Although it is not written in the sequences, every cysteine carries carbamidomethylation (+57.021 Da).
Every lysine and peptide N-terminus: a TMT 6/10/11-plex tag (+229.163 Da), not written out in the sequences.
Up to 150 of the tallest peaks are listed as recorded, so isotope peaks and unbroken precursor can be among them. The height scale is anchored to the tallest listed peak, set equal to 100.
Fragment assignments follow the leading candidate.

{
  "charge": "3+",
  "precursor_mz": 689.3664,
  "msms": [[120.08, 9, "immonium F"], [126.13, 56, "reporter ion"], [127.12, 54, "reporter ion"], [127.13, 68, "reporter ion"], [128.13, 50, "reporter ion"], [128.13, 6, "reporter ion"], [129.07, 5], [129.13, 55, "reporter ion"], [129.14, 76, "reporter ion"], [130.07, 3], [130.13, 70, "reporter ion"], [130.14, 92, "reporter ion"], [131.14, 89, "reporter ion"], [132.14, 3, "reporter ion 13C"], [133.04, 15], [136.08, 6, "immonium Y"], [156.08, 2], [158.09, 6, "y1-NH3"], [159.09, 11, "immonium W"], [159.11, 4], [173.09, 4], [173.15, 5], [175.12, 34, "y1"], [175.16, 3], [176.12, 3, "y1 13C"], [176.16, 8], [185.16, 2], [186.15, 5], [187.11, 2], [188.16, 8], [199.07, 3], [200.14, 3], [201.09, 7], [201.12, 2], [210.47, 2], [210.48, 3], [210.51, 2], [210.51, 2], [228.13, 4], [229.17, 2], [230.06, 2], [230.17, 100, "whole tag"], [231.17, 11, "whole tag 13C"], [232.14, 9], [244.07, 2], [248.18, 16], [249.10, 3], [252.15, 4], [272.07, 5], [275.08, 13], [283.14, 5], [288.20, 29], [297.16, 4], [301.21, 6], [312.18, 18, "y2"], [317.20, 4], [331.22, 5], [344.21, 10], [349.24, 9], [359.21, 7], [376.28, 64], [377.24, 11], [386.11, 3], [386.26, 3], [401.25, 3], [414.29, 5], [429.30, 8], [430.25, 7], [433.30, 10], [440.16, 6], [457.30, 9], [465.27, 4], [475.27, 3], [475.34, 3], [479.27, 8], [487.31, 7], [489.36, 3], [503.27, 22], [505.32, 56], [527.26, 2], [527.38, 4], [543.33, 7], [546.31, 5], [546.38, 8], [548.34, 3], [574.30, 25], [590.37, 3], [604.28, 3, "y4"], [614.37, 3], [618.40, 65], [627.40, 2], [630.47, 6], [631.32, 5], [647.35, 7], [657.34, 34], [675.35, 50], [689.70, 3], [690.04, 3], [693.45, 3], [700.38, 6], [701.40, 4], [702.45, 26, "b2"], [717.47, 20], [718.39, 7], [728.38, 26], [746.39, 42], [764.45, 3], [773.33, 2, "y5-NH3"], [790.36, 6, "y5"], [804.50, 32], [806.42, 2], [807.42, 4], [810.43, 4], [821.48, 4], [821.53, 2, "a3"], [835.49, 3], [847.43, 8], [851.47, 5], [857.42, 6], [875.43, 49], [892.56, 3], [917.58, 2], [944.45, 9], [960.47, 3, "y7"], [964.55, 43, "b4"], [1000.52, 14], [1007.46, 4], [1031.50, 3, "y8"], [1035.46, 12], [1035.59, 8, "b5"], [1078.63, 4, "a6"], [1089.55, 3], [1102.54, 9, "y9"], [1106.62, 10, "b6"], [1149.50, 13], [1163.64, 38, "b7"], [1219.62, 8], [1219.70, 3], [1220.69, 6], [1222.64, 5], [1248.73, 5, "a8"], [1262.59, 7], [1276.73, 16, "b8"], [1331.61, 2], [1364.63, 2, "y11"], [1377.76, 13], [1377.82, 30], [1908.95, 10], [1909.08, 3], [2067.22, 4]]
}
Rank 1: KDFDAAGIWYEHR
Match probability: 0.99
Close rivals: none
Chemical formula: C90[13C]8H142N22[15N]2O25; Precursor error: -0.6 ppm; Explained intensity: 48%; Cleavages seen: 9 of 12; Neutral mass: 2065.077 Da; Residues the ladder does not order: K1-D2, F3-D4, Y10-E11

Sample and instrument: The sample: organism: Eulimnogammarus cyaneus; material: whole body; mixed conditions: heat shock (24.6 °C, 24 h), control 6 °C before and after exposition, pooled reference. Enzyme: trypsin. Measured on Q Exactive. Fragment m/z values are singly charged equivalents where a charge could be assigned, and as recorded otherwise.